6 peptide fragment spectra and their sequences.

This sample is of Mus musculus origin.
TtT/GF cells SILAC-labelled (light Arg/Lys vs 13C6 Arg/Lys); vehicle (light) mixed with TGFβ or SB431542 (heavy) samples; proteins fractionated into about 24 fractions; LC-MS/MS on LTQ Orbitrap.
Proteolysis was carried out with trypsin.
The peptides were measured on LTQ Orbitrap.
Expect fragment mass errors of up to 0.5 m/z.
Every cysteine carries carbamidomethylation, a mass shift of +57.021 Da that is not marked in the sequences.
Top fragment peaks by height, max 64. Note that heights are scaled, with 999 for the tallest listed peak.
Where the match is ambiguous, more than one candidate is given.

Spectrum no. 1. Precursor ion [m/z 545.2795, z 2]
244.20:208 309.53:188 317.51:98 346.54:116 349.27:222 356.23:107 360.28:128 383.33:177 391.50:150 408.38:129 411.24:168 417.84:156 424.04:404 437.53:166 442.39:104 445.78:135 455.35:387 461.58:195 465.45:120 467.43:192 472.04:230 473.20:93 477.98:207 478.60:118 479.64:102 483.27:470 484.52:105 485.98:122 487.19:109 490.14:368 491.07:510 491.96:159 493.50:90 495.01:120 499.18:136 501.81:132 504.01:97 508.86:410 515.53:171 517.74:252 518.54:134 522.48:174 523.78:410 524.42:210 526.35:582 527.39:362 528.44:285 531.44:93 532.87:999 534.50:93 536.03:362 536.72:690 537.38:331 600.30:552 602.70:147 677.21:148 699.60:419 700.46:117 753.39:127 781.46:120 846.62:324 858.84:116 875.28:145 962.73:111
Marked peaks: 600.30 y4, 699.60 y5, 846.62 y6, 424.04 y6++, 244.20 b2, 490.14 b4, 781.46 b6, 536.72 p-H2O++, 700.46 y5 isotope
Proposed peptide: GWFVYQQR(+6.02) (98%)
Observed mass: 1088.544 Da

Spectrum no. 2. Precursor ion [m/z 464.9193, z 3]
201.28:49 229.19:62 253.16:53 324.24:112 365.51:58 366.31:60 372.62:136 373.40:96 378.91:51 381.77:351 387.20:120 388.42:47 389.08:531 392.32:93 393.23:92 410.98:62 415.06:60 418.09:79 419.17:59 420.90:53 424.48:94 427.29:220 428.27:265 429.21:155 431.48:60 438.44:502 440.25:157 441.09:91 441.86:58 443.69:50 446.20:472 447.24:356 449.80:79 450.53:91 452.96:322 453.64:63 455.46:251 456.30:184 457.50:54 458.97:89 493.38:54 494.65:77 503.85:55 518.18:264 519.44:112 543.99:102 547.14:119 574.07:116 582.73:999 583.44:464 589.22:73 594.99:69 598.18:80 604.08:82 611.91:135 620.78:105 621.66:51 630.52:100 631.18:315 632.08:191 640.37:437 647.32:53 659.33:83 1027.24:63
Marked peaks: 387.20 y3, 518.18 y4, 631.18 y5, 582.73 y9++, 389.08 y9+++, 640.37 y10++, 427.29 y10+++, 229.19 b2, 647.32 b5, 324.24 b5++, 381.77 b6++, 438.44 b7++, 503.85 b8++, 620.78 b10++, 372.62 b6-H2O++, 611.91 b10-H2O++, 458.97 p-H2O+++
Proposed peptide: LDHK(+6.02)FDLMYAK(+6.02) (99%)
Observed mass: 1391.736 Da

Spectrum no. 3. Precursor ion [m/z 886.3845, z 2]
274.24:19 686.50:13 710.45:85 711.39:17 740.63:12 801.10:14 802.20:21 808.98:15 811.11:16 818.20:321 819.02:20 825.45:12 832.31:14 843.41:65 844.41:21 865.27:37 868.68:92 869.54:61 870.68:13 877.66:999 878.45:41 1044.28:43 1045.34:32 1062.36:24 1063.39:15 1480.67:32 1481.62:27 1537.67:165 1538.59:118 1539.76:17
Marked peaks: 710.45 y6, 1480.67 y12, 1537.67 y13, 818.20 y14++, 1062.36 b9, 274.24 b3-H2O, 1044.28 b9-H2O, 877.66 p-H2O++, 711.39 y6 isotope, 1045.34 b9-H2O isotope, 1063.39 b9 isotope, 1481.62 y12 isotope, 1538.59 y13 isotope
Proposed peptide: HPGCYTCADCGLNLK(+6.02) (90%)
Observed mass: 1770.754 Da

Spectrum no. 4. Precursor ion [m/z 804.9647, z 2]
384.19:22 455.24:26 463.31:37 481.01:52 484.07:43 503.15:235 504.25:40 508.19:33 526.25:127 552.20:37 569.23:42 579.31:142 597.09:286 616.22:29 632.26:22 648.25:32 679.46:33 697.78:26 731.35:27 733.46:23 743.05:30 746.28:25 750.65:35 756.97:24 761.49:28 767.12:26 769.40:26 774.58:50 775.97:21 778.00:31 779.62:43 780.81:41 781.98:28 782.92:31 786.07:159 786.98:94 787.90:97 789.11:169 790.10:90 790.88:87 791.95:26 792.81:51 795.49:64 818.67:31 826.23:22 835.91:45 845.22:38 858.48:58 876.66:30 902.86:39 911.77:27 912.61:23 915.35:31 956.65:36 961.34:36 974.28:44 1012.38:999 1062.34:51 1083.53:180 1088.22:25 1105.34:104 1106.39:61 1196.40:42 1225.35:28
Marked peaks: 648.25 y6, 761.49 y7, 858.48 y8, 915.35 y9, 1012.38 y10, 1083.53 y11, 526.25 b7, 597.09 b8, 961.34 b12, 508.19 b7-H2O, 579.31 b8-H2O, 569.23 a8
Proposed peptide: AAAAGALAPGPLPDLAAR(+6.02) (99%)
Observed mass: 1607.915 Da

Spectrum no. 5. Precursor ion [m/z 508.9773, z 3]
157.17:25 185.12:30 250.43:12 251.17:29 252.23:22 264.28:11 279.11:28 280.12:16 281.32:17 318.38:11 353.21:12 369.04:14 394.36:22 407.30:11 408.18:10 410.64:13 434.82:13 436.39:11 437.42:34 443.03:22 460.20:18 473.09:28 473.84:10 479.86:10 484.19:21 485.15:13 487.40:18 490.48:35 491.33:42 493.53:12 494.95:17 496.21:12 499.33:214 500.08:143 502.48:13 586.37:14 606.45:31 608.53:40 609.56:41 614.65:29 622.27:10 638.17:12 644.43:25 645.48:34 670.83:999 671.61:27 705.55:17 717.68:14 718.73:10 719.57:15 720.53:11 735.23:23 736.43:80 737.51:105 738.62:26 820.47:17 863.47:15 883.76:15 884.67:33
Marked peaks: 491.33 y4, 606.45 y5, 614.65 y10++, 670.83 y11++, 185.12 b2, 157.17 a2
Proposed peptide: AIIK(+6.02)PQYVDQIPK(+6.02) (99%)
Observed mass: 1523.910 Da

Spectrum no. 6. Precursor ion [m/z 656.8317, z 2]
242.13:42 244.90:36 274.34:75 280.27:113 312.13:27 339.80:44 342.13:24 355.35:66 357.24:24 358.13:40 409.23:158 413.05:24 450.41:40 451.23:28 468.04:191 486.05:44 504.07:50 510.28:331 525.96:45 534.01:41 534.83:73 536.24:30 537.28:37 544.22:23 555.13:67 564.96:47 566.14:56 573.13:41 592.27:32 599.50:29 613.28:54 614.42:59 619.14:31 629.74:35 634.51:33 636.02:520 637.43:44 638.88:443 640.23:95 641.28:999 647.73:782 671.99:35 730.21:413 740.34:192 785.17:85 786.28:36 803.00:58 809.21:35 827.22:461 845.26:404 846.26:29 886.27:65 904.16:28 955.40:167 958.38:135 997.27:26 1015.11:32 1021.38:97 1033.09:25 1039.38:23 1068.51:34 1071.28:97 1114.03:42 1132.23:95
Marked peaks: 280.27 y2, 409.23 y3, 510.28 y4, 641.28 y5, 740.34 y6, 827.22 y7, 955.40 y8, 1068.51 y9, 534.83 y9++, 592.27 y10++, 358.13 b3, 573.13 b5, 468.04 b4-H2O, 555.13 b5-H2O, 785.17 b7-H2O, 886.27 b8-H2O, 647.73 p-H2O++
Proposed peptide: EDIQSVMTEVR(+6.02) (99%)
Observed mass: 1311.649 Da